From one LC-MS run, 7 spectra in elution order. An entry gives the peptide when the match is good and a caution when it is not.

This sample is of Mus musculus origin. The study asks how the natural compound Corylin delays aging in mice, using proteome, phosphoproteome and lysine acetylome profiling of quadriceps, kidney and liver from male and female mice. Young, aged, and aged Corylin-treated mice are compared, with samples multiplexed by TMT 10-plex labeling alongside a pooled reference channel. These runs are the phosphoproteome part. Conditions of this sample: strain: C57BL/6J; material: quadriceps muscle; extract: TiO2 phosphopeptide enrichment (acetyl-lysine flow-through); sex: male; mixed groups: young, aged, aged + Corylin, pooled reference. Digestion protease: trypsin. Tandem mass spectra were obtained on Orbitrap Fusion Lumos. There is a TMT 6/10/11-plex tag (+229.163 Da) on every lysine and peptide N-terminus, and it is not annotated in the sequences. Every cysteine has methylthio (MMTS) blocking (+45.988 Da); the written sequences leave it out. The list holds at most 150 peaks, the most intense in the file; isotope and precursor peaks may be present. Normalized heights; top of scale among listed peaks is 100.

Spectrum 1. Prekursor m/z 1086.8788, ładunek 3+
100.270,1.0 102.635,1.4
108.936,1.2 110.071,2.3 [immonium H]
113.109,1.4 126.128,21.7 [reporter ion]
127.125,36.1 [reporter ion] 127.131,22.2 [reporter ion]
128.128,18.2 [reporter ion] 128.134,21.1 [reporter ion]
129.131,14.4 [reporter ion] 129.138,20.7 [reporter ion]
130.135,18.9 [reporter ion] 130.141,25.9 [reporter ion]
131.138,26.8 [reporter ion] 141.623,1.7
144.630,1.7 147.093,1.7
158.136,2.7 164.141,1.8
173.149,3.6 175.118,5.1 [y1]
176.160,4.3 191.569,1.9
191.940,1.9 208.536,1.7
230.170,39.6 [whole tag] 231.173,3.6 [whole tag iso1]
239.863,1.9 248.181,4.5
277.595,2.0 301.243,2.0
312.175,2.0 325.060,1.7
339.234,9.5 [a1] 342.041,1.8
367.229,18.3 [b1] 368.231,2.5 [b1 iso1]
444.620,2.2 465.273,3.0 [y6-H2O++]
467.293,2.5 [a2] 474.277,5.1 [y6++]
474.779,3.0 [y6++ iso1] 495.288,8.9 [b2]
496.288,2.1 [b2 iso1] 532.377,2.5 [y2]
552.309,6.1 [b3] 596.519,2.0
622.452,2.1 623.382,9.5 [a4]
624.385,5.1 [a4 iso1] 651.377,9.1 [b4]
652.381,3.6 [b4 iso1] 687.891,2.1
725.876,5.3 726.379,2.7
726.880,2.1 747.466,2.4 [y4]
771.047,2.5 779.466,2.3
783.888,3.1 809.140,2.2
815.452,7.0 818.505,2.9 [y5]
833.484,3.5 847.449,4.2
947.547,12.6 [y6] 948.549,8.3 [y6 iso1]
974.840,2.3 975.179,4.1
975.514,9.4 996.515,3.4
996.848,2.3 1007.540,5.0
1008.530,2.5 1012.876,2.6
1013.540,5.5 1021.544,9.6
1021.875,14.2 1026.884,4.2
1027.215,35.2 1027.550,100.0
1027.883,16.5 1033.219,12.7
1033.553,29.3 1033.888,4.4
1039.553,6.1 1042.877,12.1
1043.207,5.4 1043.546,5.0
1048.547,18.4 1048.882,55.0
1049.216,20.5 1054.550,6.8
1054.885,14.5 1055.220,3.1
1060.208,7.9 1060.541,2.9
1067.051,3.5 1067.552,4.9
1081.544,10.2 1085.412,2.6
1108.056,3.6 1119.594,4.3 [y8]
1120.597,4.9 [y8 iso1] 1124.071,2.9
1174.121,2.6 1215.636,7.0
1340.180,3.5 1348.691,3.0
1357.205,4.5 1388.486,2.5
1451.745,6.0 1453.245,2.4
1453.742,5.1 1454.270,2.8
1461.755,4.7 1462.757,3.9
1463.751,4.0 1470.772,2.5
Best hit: HQGVMVGMGQKDCYVGDEAQSKR picked at isotope +2, probability 75% or HQGVMVGMGQ[Deamidated]KDCYVGDEAQSKR picked at isotope +1, probability 15%
Either deamidation, or the instrument picked a heavier isotope.
Protein: Beta-actin-like protein 2 (Actbl2, Q8BFZ3)

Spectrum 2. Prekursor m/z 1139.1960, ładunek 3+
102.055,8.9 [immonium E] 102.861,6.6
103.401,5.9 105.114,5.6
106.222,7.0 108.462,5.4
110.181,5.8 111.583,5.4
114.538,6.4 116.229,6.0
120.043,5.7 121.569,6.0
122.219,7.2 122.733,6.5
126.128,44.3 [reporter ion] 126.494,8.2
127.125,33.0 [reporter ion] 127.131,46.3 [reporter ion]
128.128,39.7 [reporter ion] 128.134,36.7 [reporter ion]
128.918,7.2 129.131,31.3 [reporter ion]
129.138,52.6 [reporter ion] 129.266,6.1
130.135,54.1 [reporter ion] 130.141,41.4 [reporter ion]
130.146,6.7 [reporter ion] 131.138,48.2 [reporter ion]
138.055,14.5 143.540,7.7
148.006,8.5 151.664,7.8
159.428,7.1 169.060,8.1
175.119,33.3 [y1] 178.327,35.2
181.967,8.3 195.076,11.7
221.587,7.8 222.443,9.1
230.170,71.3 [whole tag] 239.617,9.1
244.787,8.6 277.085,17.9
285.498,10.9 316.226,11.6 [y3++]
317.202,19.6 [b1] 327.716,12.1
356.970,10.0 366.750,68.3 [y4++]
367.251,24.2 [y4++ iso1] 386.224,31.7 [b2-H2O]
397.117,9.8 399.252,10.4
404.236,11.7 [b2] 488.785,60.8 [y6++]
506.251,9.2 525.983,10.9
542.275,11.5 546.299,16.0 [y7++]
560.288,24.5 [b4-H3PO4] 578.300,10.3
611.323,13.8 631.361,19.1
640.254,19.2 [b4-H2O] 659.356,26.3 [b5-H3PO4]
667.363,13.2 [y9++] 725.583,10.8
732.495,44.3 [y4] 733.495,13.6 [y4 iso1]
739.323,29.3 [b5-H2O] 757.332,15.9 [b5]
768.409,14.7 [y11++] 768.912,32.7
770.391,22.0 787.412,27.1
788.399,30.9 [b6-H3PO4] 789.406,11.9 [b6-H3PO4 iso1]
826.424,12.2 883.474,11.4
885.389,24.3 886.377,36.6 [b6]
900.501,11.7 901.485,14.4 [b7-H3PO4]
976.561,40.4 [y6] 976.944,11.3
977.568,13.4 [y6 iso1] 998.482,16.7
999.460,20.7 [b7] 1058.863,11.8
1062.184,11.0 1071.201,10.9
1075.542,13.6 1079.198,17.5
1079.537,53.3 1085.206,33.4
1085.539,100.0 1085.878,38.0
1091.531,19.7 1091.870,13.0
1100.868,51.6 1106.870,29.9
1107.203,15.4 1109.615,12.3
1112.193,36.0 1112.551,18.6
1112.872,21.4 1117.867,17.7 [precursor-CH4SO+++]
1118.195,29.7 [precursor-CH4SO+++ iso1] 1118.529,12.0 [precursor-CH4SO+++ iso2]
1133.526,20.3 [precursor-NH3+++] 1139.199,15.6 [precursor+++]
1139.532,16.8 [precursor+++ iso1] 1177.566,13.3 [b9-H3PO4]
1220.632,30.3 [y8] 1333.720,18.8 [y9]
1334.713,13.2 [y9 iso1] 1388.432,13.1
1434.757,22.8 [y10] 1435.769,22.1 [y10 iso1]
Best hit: SSS[Phospho]SVQ[Deamidated]LM[Oxidation]ESSESTNTTIEDEDTKVR, probability 75% or SSS[Phospho]SVQLM[Oxidation]ESSESTNTTIEDEDTKVR picked at isotope +1, probability 5% or SSS[Phospho]SVQLM[Oxidation]ESSESTN[Deamidated]TTIEDEDTKVR, probability 5%
Either deamidation, or the instrument picked a heavier isotope.
Protein: Isoform Alpha KAP of Calcium/calmodulin-dependent protein kinase type II subunit alpha (Camk2a, P11798-2)

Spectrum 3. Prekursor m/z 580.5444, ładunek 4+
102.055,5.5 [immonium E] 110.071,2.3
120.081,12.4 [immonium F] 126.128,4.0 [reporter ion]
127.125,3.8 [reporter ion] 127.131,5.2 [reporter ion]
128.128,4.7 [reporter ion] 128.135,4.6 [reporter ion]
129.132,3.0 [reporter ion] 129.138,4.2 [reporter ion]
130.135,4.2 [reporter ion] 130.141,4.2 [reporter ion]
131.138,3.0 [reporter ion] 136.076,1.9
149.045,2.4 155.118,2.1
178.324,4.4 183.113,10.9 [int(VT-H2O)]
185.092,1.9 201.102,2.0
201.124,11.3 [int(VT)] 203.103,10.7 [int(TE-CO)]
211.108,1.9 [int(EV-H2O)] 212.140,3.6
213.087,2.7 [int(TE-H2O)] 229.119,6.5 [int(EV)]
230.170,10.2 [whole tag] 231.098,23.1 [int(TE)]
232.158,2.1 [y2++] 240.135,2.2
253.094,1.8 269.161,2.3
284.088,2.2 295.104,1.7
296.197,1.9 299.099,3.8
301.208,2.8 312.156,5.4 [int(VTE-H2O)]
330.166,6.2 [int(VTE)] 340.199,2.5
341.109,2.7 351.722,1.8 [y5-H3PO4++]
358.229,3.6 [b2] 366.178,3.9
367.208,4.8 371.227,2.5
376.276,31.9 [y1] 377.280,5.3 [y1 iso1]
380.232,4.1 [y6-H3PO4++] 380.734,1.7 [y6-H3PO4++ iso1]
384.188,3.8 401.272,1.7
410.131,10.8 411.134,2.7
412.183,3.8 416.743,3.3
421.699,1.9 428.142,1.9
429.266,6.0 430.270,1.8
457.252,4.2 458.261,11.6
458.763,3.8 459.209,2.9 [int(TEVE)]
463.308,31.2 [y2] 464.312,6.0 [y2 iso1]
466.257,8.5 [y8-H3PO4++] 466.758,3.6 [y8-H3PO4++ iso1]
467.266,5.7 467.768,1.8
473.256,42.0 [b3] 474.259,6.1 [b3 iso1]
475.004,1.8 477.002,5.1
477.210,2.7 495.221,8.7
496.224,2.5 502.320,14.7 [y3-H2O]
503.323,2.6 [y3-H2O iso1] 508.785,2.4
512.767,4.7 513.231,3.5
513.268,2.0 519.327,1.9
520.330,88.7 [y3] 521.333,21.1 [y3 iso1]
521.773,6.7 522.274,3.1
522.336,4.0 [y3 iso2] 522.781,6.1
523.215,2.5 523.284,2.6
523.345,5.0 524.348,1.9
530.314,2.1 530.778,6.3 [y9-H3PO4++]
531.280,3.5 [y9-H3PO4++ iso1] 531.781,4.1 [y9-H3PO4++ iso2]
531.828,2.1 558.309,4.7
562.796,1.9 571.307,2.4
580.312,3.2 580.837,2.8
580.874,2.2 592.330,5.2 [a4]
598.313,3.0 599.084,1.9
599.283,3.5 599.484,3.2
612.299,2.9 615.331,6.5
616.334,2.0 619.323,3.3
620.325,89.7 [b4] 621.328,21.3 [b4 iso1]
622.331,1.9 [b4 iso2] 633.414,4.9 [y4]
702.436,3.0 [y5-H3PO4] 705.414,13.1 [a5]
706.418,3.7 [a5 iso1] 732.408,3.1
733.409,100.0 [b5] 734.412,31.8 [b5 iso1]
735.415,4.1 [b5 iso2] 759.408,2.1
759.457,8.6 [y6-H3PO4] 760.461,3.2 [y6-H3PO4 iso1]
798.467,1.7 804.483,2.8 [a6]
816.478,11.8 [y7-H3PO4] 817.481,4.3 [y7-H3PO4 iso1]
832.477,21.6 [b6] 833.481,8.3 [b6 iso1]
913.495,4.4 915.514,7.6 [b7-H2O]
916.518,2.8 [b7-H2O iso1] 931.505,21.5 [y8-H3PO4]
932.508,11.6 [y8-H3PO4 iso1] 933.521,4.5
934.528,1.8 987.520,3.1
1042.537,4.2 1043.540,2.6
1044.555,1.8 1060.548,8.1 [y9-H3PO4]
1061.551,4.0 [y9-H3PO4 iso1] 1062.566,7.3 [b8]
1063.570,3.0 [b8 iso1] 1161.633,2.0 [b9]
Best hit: GADFLVTEVEN[Deamidated]GGS[Phospho]LGSK, probability 90%
Modifications: deamidation on N11 and phosphorylation on S14 | Intensity explained: 77% | Protein: Pyruvate kinase PKM (Pkm, P52480)

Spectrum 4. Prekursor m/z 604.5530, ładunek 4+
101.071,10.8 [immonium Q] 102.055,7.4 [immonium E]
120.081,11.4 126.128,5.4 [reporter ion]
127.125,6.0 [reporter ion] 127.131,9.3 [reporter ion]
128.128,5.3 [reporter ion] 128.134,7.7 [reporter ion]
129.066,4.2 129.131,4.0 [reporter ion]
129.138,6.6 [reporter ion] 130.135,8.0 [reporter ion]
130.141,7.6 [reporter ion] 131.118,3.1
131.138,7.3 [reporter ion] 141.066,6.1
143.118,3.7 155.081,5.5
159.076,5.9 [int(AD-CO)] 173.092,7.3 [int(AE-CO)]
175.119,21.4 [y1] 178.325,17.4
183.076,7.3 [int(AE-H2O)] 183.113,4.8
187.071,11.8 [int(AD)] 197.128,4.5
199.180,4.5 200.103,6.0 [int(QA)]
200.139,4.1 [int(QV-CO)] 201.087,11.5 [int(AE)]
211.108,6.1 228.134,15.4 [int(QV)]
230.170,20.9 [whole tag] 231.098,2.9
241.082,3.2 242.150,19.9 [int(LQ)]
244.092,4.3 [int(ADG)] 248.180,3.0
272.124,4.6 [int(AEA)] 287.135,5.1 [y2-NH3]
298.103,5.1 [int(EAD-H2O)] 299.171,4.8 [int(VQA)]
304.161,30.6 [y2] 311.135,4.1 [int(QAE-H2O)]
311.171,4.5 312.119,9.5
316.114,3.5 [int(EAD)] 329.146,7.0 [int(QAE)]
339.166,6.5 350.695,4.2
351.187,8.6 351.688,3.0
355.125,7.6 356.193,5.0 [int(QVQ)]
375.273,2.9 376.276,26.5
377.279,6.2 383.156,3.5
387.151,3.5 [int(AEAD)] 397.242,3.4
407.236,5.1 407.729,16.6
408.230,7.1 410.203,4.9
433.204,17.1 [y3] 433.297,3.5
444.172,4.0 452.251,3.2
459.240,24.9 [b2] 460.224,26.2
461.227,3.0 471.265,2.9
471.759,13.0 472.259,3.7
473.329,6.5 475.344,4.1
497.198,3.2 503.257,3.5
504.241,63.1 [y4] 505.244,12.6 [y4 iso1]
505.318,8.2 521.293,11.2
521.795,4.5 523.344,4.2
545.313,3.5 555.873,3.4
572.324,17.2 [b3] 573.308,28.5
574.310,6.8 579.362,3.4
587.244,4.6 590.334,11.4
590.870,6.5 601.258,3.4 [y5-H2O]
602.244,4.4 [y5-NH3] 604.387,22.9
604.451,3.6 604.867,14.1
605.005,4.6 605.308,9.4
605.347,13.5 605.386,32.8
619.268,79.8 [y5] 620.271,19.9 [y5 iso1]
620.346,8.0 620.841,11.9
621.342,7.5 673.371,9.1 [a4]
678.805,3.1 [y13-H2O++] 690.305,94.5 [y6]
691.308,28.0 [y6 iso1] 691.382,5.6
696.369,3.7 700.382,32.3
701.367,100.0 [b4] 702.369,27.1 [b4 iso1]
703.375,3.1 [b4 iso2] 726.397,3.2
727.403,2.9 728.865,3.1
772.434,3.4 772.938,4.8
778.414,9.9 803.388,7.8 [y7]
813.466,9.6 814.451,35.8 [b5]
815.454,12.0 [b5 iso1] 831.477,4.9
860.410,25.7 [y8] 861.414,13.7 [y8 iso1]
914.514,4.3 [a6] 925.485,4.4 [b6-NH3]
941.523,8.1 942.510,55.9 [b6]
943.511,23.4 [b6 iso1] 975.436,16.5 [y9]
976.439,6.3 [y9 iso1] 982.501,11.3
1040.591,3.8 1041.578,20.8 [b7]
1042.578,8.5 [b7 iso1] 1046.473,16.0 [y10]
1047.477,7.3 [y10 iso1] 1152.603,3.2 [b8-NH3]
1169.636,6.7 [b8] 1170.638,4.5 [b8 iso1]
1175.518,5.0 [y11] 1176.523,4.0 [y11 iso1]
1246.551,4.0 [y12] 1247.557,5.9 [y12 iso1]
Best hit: NDLQ[Deamidated]LQVQAEADGLADAEER, probability 60% or N[Deamidated]DLQLQVQAEADGLADAEER, probability 30%
Same sequence; the site is what is uncertain.
Protein: Myosin-4 (Myh4, Q5SX39)

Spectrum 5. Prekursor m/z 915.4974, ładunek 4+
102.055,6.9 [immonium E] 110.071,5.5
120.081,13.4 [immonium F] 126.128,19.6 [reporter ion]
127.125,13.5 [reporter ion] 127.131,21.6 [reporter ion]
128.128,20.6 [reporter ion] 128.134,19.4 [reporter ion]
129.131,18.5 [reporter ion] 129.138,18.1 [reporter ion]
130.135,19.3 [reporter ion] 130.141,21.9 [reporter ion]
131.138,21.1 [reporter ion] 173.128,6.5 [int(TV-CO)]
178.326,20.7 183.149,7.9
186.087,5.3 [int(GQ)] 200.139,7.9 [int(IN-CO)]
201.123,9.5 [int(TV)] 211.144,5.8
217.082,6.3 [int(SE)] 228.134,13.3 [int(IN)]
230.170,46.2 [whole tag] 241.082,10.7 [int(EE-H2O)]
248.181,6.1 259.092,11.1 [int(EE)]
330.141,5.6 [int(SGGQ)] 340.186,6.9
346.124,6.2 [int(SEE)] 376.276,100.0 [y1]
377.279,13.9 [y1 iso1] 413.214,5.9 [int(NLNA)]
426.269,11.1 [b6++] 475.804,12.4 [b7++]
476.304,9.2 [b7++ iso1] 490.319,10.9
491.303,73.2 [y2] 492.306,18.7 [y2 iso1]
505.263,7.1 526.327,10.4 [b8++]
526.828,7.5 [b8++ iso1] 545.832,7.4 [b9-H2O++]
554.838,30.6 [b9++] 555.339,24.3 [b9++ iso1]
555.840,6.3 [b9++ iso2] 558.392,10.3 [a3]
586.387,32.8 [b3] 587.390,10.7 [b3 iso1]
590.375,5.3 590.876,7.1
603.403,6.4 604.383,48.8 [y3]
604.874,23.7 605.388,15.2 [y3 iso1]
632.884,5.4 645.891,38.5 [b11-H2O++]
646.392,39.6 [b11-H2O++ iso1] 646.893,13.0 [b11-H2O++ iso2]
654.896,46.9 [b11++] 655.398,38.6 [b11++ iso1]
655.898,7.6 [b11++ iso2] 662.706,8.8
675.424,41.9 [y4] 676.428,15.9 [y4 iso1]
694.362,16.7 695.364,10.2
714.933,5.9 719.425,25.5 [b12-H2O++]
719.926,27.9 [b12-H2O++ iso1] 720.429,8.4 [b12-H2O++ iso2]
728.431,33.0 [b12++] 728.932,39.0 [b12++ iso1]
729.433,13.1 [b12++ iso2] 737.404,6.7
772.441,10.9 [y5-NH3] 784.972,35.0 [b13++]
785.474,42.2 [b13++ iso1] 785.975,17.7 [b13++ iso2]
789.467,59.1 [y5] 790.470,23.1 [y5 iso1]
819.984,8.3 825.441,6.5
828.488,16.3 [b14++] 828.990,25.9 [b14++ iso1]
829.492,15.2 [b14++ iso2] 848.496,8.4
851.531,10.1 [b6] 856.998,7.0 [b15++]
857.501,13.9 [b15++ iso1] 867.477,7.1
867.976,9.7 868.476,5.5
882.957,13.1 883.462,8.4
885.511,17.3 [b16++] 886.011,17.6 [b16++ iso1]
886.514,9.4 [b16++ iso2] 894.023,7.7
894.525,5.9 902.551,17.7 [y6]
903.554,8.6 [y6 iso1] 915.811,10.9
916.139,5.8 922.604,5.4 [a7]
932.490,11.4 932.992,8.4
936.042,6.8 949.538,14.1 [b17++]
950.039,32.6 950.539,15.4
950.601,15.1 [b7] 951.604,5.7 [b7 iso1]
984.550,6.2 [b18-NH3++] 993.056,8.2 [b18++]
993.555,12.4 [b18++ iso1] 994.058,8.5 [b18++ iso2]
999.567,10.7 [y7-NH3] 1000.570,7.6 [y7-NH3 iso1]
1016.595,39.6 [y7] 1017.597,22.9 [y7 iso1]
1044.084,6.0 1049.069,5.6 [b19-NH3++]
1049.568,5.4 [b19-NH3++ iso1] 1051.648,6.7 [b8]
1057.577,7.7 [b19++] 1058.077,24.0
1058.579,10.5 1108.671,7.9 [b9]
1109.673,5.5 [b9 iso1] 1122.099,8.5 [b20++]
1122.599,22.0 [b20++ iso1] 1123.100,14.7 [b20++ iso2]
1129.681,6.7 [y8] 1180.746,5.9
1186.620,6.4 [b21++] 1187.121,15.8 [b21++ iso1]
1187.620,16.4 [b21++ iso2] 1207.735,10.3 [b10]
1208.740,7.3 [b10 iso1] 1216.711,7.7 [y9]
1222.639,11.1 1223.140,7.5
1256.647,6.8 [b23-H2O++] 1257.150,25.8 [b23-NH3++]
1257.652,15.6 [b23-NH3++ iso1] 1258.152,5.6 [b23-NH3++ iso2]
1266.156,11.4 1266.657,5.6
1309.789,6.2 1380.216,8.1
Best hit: RTVPPAVTGVTFLSGGQSEEEASINLNAIN[Deamidated]K, probability 99%
Modifications: deamidation on N30 | Intensity explained: 81% | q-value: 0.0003 | Protein: Fructose-bisphosphate aldolase A (Aldoa, P05064)

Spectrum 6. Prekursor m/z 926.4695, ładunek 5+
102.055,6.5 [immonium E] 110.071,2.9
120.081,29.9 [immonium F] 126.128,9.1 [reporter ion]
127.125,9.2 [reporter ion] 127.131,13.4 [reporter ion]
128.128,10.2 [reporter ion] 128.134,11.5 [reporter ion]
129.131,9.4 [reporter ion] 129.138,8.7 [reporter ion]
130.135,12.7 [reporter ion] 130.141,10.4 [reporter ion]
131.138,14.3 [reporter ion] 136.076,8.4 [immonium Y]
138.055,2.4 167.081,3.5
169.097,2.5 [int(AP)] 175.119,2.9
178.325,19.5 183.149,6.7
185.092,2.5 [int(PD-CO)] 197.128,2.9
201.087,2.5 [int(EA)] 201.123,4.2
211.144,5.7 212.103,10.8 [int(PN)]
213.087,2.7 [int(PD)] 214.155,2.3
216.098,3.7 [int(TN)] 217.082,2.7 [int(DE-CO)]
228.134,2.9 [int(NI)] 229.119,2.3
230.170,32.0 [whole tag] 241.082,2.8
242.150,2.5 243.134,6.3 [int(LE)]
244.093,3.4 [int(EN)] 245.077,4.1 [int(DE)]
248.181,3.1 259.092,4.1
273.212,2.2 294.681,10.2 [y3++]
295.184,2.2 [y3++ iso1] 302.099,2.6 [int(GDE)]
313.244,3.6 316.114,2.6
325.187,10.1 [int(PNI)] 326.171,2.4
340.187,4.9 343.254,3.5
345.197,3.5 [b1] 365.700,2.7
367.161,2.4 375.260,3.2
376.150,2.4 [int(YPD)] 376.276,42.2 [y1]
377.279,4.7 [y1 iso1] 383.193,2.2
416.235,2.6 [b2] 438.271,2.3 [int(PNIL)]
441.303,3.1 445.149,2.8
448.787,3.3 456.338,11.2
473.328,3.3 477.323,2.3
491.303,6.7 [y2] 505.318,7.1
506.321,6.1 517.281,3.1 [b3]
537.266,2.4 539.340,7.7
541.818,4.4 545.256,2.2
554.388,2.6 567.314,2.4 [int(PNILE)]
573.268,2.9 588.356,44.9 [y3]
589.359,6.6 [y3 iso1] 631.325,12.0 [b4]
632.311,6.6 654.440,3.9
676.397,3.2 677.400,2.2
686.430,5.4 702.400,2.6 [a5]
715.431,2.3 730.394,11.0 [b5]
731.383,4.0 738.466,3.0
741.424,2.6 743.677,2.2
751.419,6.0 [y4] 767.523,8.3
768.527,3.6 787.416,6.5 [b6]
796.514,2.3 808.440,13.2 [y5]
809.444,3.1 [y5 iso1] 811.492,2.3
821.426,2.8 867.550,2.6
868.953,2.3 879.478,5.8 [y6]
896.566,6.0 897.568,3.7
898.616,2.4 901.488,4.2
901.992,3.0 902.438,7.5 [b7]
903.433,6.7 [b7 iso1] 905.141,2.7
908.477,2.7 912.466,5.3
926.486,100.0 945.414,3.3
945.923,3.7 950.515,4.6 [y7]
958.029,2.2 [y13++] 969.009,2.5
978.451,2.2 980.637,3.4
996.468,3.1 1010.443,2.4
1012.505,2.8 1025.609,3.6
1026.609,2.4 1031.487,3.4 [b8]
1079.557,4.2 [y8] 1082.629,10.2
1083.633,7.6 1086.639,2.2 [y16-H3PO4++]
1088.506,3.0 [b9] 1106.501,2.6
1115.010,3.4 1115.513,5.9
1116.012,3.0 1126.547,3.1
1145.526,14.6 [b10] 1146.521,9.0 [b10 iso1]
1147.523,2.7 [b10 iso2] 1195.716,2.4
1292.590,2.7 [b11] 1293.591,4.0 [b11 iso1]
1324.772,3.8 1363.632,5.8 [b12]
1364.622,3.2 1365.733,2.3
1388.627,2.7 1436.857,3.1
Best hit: DATNVGDEGGFAPNILENNEALELLKT[Phospho]AIQ[Deamidated]AAGYPDK picked at isotope +1, probability 50% or DATNVGDEGGFAPNILEN[Deamidated]NEALELLKT[Phospho]AIQAAGYPDK picked at isotope +1, probability 10% or DATNVGDEGGFAPNILENN[Deamidated]EALELLKT[Phospho]AIQAAGYPDK picked at isotope +1, probability 10% or DATNVGDEGGFAPN[Deamidated]ILENNEALELLKT[Phospho]AIQAAGYPDK picked at isotope +1, probability 10%

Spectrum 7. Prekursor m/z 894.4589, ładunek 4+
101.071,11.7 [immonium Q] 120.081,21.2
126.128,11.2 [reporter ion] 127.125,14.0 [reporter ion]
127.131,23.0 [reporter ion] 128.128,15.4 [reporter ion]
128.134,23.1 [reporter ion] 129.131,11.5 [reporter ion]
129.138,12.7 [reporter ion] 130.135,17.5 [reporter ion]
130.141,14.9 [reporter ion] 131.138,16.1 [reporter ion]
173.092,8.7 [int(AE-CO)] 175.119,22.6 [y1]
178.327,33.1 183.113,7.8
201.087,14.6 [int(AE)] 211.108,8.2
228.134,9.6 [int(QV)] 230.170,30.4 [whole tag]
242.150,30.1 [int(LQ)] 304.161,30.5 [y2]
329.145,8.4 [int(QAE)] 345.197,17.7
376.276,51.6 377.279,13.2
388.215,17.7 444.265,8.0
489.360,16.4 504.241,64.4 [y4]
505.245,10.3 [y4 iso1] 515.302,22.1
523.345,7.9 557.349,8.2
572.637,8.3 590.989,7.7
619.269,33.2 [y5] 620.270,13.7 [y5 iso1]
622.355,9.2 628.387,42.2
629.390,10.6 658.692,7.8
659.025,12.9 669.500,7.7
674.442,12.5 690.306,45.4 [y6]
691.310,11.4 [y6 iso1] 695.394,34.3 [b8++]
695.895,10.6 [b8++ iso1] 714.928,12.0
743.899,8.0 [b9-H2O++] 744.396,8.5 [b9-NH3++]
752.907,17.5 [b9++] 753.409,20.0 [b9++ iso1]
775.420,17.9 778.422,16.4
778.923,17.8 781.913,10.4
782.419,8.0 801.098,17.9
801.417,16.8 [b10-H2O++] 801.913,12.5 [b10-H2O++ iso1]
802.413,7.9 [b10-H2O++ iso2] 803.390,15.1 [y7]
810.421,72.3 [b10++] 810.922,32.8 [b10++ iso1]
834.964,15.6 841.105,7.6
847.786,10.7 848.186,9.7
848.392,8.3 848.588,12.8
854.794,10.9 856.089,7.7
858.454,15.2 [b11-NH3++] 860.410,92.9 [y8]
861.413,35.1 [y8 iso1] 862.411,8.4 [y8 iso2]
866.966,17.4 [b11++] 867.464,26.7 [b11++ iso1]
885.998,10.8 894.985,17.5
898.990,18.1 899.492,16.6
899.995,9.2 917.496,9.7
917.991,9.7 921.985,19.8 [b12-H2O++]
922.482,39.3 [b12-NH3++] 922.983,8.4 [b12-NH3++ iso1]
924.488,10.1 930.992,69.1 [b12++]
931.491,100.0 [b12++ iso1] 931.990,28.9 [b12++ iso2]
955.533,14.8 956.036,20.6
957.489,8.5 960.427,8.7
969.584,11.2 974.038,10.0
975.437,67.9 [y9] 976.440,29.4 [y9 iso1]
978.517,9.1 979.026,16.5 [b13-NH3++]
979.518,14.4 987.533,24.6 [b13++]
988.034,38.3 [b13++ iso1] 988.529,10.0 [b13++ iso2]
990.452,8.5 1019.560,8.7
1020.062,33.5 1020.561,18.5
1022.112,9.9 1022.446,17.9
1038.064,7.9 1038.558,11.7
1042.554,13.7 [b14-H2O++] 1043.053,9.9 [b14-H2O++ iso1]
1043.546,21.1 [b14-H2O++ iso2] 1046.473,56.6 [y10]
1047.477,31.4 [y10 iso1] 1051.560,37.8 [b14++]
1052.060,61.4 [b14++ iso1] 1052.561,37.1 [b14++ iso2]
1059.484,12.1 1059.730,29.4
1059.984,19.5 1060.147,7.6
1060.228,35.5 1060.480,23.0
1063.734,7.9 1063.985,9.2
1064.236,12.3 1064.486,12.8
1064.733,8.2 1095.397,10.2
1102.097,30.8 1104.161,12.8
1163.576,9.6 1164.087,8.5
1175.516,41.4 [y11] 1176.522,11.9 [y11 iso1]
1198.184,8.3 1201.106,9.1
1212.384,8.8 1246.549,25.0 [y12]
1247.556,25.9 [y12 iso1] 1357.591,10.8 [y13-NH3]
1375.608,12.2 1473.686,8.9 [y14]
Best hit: MVALMQEKN[Deamidated]DLQLQVQAEADGLADAEER, probability 70% or MVALMQ[Deamidated]EKNDLQLQVQAEADGLADAEER, probability 20%
Same sequence; the site is what is uncertain.
Protein: Myosin-4 (Myh4, Q5SX39)